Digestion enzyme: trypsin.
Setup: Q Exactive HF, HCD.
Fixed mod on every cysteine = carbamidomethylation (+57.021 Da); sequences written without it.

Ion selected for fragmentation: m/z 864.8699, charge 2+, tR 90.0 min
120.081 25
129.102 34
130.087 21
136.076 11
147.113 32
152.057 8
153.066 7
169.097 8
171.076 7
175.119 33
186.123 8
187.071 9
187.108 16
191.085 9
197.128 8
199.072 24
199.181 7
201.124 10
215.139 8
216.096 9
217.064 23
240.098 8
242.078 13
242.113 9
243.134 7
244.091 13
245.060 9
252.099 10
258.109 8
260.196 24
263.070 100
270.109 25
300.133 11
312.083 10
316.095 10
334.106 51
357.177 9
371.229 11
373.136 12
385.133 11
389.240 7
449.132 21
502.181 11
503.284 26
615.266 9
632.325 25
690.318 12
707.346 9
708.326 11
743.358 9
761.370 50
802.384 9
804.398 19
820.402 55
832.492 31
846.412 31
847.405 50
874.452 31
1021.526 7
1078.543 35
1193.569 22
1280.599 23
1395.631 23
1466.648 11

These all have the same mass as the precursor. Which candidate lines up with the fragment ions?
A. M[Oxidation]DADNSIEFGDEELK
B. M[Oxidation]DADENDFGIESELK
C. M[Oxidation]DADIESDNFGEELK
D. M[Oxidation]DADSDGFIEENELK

The answer is D, M[Oxidation]DADSDGFIEENELK.

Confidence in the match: 0.99
Peaks accounted for: b2 (263.070) | b3 (334.106) | y6 (761.370) | y9 (1078.543) | y1-H2O (129.102) | y1 (147.113) | y7 (874.452) | y4 (503.284) | b3-CH4SO (270.109) | y5 (632.325) | immonium F (120.081) | y2 (260.196) | b2-CH4SO (199.072) | y12 (1395.631) | y11 (1280.599) | y10 (1193.569) | y1-NH3 (130.087) | b4 (449.132) | internal-EN (244.091) | internal-EEN (373.136) | b4-CH4SO (385.133) | y3-H2O (371.229) | internal-EENE (502.181) | b3-H2O (316.095) | internal-DA (187.071) | y6-H2O (743.358) | b2-H2O (245.060) | internal-EN-CO (216.096) | internal-NEL (357.177) | internal-IE-CO (215.139) | y8 (1021.526) | y3 (389.240) | internal-IE (243.134)